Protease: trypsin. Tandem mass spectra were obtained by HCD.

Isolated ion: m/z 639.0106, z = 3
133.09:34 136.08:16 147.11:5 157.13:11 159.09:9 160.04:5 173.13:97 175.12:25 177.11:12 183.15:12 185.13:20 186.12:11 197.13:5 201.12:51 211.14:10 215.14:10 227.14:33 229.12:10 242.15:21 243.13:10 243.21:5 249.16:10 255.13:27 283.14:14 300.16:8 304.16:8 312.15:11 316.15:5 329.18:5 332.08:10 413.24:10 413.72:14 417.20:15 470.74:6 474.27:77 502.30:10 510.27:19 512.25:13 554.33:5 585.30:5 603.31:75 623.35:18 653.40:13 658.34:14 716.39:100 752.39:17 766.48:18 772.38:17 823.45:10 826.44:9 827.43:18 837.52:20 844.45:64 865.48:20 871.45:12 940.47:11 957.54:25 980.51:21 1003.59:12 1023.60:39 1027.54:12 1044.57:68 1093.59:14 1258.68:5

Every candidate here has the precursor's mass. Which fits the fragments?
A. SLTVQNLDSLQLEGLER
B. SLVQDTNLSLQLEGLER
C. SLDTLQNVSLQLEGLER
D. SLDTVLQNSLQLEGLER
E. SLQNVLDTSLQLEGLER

(C)

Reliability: near certain
Annotation:
- 173.13: a2
- 175.12: y1
- 197.13: internal-TL-H2O
- 201.12: b2
- 215.14: internal-TL
- 229.12: internal-LD
- 242.15: internal-LQ
- 243.13: internal-LE
- 300.16: internal-LEG
- 304.16: y2
- 316.15: b3
- 329.18: internal-SLQ
- 413.24: internal-LEGL
- 413.72: y7-H2O^2
- 417.20: b4
- 474.27: y4
- 585.30: y5-H2O
- 603.31: y5
- 658.34: b6
- 716.39: y6
- 772.38: b7
- 826.44: y7-H2O
- 827.43: y7-NH3
- 844.45: y7
- 871.45: b8
- 940.47: b9-H2O
- 957.54: y8
- 1027.54: y9-NH3
- 1044.57: y9